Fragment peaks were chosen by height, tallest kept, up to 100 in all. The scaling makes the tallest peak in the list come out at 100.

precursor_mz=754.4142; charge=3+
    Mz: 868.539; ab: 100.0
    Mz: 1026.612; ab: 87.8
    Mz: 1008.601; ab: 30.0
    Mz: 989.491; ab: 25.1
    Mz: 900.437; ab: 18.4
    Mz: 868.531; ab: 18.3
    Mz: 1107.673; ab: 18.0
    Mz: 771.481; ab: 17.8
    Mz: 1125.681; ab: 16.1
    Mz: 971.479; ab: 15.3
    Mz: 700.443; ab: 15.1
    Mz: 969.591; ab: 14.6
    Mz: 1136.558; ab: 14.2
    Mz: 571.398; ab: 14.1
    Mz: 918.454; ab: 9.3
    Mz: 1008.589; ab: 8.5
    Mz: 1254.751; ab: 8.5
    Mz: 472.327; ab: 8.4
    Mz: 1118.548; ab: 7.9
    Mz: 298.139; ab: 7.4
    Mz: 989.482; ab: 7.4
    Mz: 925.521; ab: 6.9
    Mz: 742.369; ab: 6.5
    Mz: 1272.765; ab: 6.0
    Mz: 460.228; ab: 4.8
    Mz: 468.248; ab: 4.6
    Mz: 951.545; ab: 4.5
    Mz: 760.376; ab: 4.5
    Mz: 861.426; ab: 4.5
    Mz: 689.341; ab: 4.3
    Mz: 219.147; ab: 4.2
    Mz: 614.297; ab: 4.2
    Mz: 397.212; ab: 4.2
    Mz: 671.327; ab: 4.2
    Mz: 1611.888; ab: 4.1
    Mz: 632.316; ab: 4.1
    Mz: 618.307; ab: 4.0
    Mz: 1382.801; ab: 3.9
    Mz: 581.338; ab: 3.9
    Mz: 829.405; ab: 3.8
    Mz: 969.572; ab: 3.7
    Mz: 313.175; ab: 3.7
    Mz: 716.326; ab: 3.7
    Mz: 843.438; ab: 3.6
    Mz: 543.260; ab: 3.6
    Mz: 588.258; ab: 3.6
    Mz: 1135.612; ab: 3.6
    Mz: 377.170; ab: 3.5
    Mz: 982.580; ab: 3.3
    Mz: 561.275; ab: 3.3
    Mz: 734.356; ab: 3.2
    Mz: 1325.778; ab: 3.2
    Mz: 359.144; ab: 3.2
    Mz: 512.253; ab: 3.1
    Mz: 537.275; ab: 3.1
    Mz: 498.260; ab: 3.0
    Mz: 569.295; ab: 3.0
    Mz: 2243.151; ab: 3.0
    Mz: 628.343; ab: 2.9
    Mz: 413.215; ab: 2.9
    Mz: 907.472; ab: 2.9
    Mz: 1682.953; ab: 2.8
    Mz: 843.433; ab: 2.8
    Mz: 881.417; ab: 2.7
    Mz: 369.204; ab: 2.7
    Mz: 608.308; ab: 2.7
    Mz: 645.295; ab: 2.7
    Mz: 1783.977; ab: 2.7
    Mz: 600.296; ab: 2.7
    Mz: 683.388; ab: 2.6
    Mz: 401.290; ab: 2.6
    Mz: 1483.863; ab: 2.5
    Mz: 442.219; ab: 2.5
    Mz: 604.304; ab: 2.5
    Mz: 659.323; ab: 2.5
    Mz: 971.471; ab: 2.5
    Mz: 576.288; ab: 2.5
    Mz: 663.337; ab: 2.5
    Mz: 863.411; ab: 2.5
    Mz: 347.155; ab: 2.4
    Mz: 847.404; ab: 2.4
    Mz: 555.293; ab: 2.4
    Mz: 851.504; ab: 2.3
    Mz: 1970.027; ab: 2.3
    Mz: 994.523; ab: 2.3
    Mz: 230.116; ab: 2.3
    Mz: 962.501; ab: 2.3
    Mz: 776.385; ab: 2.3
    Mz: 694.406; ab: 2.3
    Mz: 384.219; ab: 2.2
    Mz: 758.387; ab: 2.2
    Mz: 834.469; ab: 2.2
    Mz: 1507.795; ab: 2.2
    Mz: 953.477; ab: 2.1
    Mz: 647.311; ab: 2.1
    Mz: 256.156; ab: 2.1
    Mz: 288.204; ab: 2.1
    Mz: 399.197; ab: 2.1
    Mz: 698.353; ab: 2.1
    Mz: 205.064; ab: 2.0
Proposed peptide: AAIGM(ox)TAGATGAFVGTPAEVALIR
Reliability: 99%
Mods: oxidation on M5
Formula: C99H165N27O31S
Theoretical neutral mass: 2260.1886 Da
Precursor error: +14.2 ppm
Share of listed intensity explained: 52%
Bond coverage: 18 of 23
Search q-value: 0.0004
Precursor neutral mass: 2260.221 Da
Fragment assignments:
- 288.204: y2 +IR
- 401.290: y3 +L
- 472.327: y4 +A
- 571.398: y5 +V
- 700.443: y6 +E
- 771.481: y7 +A
- 868.531: y8 +P
- 969.572: y9 +T
- 1026.612: y10 +G
- 1125.681: y11 +V
- 1272.765: y12 +F
- 460.228: b5
- 561.275: b6 +T
- 632.316: b7 +A
- 689.341: b8 +G
- 760.376: b9 +A
- 861.426: b10 +T
- 918.454: b11 +G
- 989.482: b12 +A
- 1136.558: b13 +F
- 851.504: y8-17
- 1008.589: y10-18
- 1107.673: y11-18
- 1254.751: y12-18
- 1325.778: y13-18
- 1382.801: y14-18
- 1483.863: y15-18
- 1611.888: y17-18
- 1682.953: y18-18
- 1783.977: y19-18
- 994.523: y21-18^2+
- 442.219: b5-18
- 543.260: b6-18
- 614.297: b7-18
- 671.327: b8-18
- 742.369: b9-18
- 900.437: b11-18
- 971.471: b12-18
- 1118.548: b13-18
- 230.116: internal TAG
- 397.212: internal PAEV
- 468.248: internal PAEVA
- 581.338: internal PAEVAL

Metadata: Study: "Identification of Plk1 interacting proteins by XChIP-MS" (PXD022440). The sample was taken from Xenopus laevis. Experimental condition: material: chromatin immunoprecipitate from sperm nuclei replicated in egg extract; extract: formaldehyde cross-linked chromatin immunoprecipitation, in-gel tryptic digest. The digesting enzyme was trypsin. Measurements were performed with TripleTOF 4600 as the instrument.